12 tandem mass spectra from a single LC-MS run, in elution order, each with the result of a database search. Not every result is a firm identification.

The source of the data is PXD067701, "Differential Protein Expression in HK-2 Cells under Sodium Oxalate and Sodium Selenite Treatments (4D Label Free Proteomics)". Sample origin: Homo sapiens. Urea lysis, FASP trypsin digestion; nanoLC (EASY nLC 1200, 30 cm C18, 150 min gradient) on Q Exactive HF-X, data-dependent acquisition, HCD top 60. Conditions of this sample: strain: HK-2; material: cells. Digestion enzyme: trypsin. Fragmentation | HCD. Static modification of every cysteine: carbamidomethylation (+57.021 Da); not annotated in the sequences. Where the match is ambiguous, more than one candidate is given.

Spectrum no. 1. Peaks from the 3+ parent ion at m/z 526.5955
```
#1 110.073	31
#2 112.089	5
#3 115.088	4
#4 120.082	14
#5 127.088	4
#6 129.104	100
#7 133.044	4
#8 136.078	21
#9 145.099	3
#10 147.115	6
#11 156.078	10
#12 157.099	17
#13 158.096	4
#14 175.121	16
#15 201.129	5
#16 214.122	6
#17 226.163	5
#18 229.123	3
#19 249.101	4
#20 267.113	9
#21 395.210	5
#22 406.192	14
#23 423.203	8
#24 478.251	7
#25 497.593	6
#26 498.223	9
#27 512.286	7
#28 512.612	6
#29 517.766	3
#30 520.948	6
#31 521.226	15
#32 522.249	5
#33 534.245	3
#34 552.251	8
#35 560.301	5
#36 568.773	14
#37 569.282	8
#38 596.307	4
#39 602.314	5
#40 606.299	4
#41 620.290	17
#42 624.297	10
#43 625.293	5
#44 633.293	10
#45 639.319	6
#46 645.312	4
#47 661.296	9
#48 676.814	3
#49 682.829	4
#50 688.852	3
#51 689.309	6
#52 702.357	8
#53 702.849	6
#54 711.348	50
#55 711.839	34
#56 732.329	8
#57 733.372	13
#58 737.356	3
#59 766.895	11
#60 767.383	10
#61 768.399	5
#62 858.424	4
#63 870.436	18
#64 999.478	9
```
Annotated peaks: 175.121 -> y1+ +R | 406.192 -> y3+ +CA | 521.226 -> y4+ +D | 620.290 -> y5+ +V | 733.372 -> y6+ +L | 870.436 -> y7+ +H | 999.478 -> y8+ +E | 568.773 -> y9++ +H | 633.293 -> y10++ +E | 682.829 -> y11++ +V | 711.348 -> y12++ +G | 157.099 -> b2+ +GV | 214.122 -> b3+ +G | 423.203 -> b8++ | 158.096 -> y1-NH3+ | 129.104 -> a2+ | 229.123 -> internal VE | 249.101 -> internal EH-H2O | 267.113 -> internal EH | 110.073 -> imm H | 112.089 -> imm R-NH3 | 133.044 -> imm C(cam)
Putative peptide: GVGVEHEHLVDCAR
Reliability: 99%
Alternatives: none close
Error: +14.6 ppm | Backbone bonds with an ion: 11 of 13

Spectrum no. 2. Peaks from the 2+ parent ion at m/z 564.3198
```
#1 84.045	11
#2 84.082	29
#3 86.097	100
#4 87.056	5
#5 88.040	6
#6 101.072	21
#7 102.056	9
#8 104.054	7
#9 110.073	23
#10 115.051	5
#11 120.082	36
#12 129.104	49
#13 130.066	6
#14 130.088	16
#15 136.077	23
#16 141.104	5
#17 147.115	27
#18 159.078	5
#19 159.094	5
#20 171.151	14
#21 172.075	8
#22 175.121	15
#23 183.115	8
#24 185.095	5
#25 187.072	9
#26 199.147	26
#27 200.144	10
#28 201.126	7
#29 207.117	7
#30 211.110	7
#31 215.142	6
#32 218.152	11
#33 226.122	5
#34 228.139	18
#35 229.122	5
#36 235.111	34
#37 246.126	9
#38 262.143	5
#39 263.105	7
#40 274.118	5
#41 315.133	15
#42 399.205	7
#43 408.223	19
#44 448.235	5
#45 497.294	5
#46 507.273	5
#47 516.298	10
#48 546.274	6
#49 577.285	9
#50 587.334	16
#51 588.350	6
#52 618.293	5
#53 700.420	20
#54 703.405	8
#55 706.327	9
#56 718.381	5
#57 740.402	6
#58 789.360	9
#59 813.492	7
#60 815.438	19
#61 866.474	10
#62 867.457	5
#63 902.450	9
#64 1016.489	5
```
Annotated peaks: 175.121 -> y1+ +R | 587.334 -> y5+ | 700.420 -> y6+ +I | 813.492 -> y7+ +I | 315.133 -> b3+ +QAD | 866.474 -> b8+ | 101.072 -> a1+ | 84.045 -> imm Q-NH3 | 86.097 -> imm L/I | 88.040 -> imm D
Putative peptide: QADIIGK(+43.01)PSR
Reliability: 55%
Alternatives: none close

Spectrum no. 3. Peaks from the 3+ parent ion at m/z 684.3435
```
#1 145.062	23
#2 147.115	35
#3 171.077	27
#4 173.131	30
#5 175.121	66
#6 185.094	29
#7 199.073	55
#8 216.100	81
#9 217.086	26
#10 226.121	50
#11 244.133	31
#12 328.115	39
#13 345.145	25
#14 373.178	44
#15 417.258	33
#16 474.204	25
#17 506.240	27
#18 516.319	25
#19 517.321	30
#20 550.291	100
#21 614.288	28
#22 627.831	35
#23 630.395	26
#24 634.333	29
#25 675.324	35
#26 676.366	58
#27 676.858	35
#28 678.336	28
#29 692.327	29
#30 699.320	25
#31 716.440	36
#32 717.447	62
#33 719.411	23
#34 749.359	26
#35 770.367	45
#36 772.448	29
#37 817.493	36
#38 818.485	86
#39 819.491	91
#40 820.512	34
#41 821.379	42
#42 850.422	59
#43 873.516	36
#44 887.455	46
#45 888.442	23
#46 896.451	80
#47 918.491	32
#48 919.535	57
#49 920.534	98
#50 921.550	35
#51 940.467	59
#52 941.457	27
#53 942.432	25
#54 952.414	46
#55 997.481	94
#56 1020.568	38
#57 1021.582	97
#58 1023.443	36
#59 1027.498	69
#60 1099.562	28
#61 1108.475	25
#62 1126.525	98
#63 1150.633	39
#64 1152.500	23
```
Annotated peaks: 175.121 -> y1+ +R | 699.320 -> y5+ | 940.467 -> y8+ +GLA | 1027.498 -> y9+ +S | 145.062 -> b2+ +SG | 216.100 -> b3+ +A | 887.455 -> b9+ | 678.336 -> precursor-H2O+++
Putative peptide: SGASEKDIVHSGLAYTMER
Reliability: 90%
Alternatives: none close
Error: +14.5 ppm | Backbone bonds with an ion: 7 of 18

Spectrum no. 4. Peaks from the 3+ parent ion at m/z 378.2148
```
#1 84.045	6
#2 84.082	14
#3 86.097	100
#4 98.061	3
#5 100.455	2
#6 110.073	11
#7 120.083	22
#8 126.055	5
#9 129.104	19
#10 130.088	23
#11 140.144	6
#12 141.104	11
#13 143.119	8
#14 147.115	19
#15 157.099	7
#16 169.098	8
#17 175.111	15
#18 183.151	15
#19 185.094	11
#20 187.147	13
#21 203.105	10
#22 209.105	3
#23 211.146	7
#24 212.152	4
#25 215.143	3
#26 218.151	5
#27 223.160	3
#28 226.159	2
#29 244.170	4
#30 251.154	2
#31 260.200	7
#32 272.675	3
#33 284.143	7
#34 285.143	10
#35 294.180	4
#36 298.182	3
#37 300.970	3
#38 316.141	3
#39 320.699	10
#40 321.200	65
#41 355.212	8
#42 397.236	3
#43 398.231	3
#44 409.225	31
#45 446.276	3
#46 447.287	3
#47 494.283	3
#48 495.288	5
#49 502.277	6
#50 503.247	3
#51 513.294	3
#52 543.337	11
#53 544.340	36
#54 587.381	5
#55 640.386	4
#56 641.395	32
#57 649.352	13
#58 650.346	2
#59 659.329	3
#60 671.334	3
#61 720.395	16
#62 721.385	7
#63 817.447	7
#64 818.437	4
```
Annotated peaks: 147.115 -> y1+ +K | 218.151 -> y2+ +A | 355.212 -> y3+ +H | 502.277 -> y4+ +F | 649.352 -> y5+ +F | 720.395 -> y6+ +A | 817.447 -> y7+ +P | 409.225 -> y7++ | 203.105 -> b2+ +TT | 129.104 -> y1-H2O+ | 130.088 -> y1-NH3+ | 185.094 -> b2-H2O+ | 298.182 -> b3-H2O+ | 175.111 -> a2+ | 141.104 -> internal PA-CO | 169.098 -> internal PA | 183.151 -> internal LP-CO | 187.147 -> internal TL-CO | 209.105 -> internal HA | 211.146 -> internal LP | 215.143 -> internal TL | 503.247 -> internal AFFH | 671.334 -> internal PAFFHA | 84.082 -> imm K-NH3 | 86.097 -> imm L/I | 110.073 -> imm H | 120.083 -> imm F
Putative peptide: TTLPAFFHAK
Reliability: 99%
Alternatives: none close
Error: +13.1 ppm | Backbone bonds with an ion: 8 of 9

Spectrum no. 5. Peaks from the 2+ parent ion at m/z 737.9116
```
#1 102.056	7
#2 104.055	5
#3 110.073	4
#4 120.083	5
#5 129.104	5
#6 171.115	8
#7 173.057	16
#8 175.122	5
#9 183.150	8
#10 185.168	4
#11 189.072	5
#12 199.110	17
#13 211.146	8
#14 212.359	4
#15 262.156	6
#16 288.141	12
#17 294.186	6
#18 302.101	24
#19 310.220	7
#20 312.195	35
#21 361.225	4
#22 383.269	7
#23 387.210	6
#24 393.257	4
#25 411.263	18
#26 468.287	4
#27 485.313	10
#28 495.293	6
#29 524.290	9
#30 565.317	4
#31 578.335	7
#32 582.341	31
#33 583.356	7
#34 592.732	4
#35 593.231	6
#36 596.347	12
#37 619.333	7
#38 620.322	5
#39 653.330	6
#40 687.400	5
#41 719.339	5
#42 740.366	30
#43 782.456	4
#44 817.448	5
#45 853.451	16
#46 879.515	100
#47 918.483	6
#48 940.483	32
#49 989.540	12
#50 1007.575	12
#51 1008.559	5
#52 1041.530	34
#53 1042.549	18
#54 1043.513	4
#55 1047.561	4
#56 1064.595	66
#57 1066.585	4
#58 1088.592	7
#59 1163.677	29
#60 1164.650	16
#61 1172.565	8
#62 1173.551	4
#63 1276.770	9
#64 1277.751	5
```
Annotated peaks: 817.448 -> y8+ | 918.483 -> y9+ +T | 989.540 -> y10+ +A | 1088.592 -> y11+ +V | 189.072 -> b2+ +MG | 288.141 -> b3+ +V | 387.210 -> b4+ +V | 129.104 -> y1-H2O+ | 102.056 -> imm E | 104.055 -> imm M
Putative peptide: MGVVVATGVNTEIGK
Reliability: 85%
Alternatives: none close
Error: +15.3 ppm | Backbone bonds with an ion: 6 of 14

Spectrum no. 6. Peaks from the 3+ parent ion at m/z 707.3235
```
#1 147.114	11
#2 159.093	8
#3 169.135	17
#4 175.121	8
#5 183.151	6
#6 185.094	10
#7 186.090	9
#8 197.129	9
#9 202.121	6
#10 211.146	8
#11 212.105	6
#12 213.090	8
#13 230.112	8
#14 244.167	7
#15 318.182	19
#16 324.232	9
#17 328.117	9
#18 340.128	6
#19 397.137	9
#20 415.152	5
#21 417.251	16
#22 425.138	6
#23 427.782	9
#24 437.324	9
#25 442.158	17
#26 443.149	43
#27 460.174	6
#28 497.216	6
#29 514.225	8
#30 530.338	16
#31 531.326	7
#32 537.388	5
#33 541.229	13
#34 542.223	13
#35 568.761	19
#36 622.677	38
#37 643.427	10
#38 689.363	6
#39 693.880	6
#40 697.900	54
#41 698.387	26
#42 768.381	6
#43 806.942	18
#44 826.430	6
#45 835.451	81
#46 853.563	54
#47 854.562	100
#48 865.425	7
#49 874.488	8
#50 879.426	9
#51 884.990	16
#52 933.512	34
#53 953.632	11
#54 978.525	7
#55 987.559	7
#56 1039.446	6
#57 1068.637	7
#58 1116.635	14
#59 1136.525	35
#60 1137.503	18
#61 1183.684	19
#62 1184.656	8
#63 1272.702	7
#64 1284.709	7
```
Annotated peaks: 147.114 -> y1+ +K | 244.167 -> y2+ +P | 879.426 -> y8+ | 1039.446 -> y9+ +C | 1136.525 -> y10+ +P | 568.761 -> y10++ | 186.090 -> b2+ +AN
Putative peptide: ANFFSASCVPCADQSSFPK
Reliability: 50%
Alternatives: none close

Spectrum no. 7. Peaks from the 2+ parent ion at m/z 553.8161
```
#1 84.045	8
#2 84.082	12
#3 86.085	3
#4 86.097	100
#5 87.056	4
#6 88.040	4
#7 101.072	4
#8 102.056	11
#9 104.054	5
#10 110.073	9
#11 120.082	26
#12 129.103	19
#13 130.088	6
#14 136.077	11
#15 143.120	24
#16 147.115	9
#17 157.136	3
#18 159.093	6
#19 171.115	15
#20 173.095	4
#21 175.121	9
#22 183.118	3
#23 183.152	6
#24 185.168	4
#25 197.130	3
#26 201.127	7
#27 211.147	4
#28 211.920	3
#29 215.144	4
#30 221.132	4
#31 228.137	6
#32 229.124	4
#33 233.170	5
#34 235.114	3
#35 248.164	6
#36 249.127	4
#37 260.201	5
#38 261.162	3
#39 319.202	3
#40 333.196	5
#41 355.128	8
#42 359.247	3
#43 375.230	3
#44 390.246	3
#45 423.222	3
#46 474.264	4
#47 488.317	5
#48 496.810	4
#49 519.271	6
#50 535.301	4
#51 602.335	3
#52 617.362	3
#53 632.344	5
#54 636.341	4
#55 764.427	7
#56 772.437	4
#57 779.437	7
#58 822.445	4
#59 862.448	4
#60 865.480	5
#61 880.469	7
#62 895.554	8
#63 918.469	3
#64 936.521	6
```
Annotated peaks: 147.115 -> y1+ +K | 260.201 -> y2+ +L | 375.230 -> y3+ +D | 488.317 -> y4+ +I | 617.362 -> y5+ +E | 764.427 -> y6+ +F | 865.480 -> y7+ +T | 936.521 -> y8+ +A | 171.115 -> b2+ +GL | 129.103 -> y1-H2O+ | 130.088 -> y1-NH3+ | 143.120 -> a2+ | 173.095 -> internal AT | 201.127 -> internal ID-CO | 221.132 -> internal TF-CO | 229.124 -> internal ID | 249.127 -> internal TF | 84.045 -> imm E-H2O | 84.082 -> imm K-NH3 | 86.097 -> imm L/I | 88.040 -> imm D | 102.056 -> imm E | 120.082 -> imm F
Putative peptide: GLATFEIDLK
Reliability: 99%
Alternatives: none close
Error: +14.2 ppm | Backbone bonds with an ion: 8 of 9

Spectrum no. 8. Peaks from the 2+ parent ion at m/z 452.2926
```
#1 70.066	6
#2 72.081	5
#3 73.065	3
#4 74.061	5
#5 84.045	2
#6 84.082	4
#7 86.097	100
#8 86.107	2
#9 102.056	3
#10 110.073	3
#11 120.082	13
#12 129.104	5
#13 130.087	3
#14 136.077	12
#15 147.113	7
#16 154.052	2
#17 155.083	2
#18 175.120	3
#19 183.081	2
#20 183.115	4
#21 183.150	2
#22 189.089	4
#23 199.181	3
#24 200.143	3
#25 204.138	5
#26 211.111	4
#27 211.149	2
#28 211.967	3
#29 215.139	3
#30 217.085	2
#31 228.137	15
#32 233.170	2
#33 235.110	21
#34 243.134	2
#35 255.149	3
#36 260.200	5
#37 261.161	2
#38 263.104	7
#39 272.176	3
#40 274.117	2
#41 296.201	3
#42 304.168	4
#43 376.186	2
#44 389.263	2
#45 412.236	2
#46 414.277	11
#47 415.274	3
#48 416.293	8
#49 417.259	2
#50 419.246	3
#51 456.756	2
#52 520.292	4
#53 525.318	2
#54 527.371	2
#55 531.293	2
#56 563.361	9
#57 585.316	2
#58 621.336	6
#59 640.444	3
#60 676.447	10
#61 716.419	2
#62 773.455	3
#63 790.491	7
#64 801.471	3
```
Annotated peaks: 147.113 -> y1+ +K | 260.200 -> y2+ +I | 416.293 -> y4+ +GV | 563.361 -> y5+ +F | 676.447 -> y6+ +I | 790.491 -> y7+ +N | 228.137 -> b2+ +LN | 129.104 -> y1-H2O+ | 130.087 -> y1-NH3+ | 211.111 -> b2-NH3+ | 200.143 -> a2+ | 261.161 -> internal IF | 304.168 -> internal FGV | 72.081 -> imm V | 84.082 -> imm K-NH3 | 86.097 -> imm L/I | 120.082 -> imm F
Putative peptide: LNIFGVIK
Reliability: 99%
Alternatives: none close
Error: +12.9 ppm | Backbone bonds with an ion: 6 of 7

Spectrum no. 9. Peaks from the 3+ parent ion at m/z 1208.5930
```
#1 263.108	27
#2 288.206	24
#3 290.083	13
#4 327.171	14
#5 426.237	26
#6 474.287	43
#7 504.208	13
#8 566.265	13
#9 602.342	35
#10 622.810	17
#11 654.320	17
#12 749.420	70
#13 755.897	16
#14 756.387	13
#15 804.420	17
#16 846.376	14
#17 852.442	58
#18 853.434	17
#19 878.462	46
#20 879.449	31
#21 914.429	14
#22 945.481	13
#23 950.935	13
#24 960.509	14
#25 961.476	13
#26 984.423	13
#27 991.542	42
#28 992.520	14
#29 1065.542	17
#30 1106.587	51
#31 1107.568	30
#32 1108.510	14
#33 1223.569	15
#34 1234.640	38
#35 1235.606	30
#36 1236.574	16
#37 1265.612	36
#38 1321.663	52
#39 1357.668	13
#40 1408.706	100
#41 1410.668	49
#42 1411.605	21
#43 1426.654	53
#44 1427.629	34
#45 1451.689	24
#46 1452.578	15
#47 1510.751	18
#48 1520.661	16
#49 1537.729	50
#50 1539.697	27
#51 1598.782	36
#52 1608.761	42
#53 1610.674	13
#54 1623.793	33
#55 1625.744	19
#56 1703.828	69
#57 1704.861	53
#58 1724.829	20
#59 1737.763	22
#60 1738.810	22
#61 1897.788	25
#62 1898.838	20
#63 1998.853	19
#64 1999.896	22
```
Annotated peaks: 288.206 -> y2+ +LR | 474.287 -> y3+ +W | 602.342 -> y4+ +Q | 749.420 -> y5+ +F | 878.462 -> y6+ +E | 991.542 -> y7+ +L | 1106.587 -> y8+ +D | 1234.640 -> y9+ +Q | 1321.663 -> y10+ +S | 1408.706 -> y11+ +S | 1537.729 -> y12+ +E | 1608.761 -> y13+ +A | 1998.853 -> y16+ +TCE | 1598.782 -> y27++ | 426.237 -> b5+ | 1065.542 -> b10+ | 1510.751 -> b15+ | 755.897 -> b15++ | 1625.744 -> y28-NH3++ | 327.171 -> internal SPAA
Putative peptide: VSPAAPERQEGSSLTLTCEAESSQDLEFQWLR via the M+2 peak
Reliability: 90%
Alternatives: none close
Backbone bonds with an ion: 16 of 31

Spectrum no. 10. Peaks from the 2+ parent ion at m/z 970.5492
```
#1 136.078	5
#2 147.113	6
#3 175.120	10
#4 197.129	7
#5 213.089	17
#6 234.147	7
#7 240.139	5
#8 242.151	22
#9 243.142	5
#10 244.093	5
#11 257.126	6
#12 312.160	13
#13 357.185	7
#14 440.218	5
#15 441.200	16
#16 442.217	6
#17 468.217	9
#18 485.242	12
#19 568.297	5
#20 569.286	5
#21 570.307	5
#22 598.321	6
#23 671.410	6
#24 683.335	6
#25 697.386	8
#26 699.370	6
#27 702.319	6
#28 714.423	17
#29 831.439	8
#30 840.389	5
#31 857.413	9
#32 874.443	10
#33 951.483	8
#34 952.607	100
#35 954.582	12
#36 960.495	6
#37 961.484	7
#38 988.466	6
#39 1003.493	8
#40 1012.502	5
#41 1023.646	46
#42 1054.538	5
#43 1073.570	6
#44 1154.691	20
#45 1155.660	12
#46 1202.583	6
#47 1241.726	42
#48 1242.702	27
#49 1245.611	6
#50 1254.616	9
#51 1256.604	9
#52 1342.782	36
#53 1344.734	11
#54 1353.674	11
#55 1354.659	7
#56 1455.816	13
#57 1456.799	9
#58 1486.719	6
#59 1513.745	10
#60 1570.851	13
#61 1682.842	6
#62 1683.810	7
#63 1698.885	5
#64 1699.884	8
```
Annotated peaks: 175.120 -> y1+ +R | 952.607 -> y9+ | 1023.646 -> y10+ +A | 1154.691 -> y11+ +M | 1241.726 -> y12+ +S | 1342.782 -> y13+ +T | 1455.816 -> y14+ +L | 1570.851 -> y15+ +D | 242.151 -> b2+ +LQ | 485.242 -> b4+ +QD | 598.321 -> b5+ +L | 699.370 -> b6+ +T | 988.466 -> b9+ +SMA | 468.217 -> b4-NH3+ | 960.495 -> a9+ | 244.093 -> internal QD | 257.126 -> internal QQ
Putative peptide: LQQDLTSMAPGLVIQAVR
Reliability: 99%
Alternatives: none close
Error: +14.3 ppm | Backbone bonds with an ion: 9 of 17

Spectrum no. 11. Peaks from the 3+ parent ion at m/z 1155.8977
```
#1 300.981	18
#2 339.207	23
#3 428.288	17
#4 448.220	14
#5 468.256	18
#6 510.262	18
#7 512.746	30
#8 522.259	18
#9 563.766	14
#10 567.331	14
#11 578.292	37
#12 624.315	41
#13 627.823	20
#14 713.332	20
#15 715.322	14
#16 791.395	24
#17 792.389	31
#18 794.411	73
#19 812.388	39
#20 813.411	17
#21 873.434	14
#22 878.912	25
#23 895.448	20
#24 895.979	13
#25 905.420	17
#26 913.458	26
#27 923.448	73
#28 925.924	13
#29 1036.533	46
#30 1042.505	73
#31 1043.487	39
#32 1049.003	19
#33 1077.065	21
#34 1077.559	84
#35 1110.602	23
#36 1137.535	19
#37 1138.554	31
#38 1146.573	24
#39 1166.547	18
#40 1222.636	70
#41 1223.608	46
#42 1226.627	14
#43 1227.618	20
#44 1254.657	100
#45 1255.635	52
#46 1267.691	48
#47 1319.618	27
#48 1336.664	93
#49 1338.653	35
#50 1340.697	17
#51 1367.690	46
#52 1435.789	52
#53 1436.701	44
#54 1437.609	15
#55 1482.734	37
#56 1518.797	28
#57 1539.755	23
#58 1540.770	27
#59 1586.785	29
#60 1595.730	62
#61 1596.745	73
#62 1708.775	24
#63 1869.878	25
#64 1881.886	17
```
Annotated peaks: 510.262 -> y4+ | 794.411 -> y7+ +GLN | 923.448 -> y8+ +E | 1036.533 -> y9+ +I | 1336.664 -> y12+ +NGE | 1595.730 -> y14+ +CV | 713.332 -> b6+ | 812.388 -> b7+ +V | 578.292 -> b10++ +TEL | 1254.657 -> b11+ +V | 627.823 -> b11++ | 1367.690 -> b12+ +L | 1482.734 -> b13+ +D | 878.912 -> b15++ +NC | 1869.878 -> b16+ +L | 905.420 -> y8-H2O+ | 1319.618 -> y12-NH3+ | 925.924 -> y16-H2O++ | 448.220 -> b8-H2O++ | 512.746 -> b9-H2O++ | 1137.535 -> b10-H2O+ | 1138.554 -> b10-NH3+ | 1596.745 -> y14+ isotope
Putative peptide: NRSPEEVTELVLDNCLCVNGEIEGLNDTFK via the M+1 peak
Reliability: 60%
Alternatives: NRSPEEVTELVLDNCLCVN(+0.98)GEIEGLNDTFK [30%]
The extra dalton could be deamidation or an isotope peak.

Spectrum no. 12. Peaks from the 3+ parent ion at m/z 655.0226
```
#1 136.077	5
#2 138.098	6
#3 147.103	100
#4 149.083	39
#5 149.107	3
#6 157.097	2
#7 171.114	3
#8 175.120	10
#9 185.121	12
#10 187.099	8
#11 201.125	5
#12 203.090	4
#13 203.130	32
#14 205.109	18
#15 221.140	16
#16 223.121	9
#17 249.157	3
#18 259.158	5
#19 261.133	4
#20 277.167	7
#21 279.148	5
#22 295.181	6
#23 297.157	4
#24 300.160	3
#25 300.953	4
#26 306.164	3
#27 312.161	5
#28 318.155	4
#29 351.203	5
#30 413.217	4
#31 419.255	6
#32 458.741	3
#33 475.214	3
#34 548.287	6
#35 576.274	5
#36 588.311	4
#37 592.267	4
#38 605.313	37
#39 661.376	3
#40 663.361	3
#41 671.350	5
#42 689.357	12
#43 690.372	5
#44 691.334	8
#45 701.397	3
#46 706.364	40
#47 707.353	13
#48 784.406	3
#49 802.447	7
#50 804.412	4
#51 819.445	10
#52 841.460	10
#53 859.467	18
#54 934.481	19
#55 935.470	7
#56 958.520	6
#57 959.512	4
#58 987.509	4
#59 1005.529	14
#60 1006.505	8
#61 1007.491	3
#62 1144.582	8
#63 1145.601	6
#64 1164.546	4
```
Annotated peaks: 175.120 -> y1+ +R | 306.164 -> y2+ +M | 419.255 -> y3+ +L | 548.287 -> y4+ +E | 605.313 -> y5+ +G | 706.364 -> y6+ +T | 819.445 -> y7+ +L | 934.481 -> y8+ +D | 1005.529 -> y9+ +A | 576.274 -> b5+ | 689.357 -> b6+ +L | 802.447 -> b7+ +L | 859.467 -> b8+ +G | 958.520 -> b9+ +V | 1144.582 -> b11+ +AD | 458.741 -> y8-H2O++ | 987.509 -> y9-H2O+ | 671.350 -> b6-H2O+ | 841.460 -> b8-H2O+ | 171.114 -> a2+ | 300.160 -> internal ADL | 312.161 -> internal PVD | 588.311 -> internal PVDYL | 701.397 -> internal PVDYLL | 136.077 -> imm Y
Putative peptide: TPVDYLLGVADLTGELMR
Reliability: 99%
Alternatives: none close
Error: +16.7 ppm | Backbone bonds with an ion: 13 of 17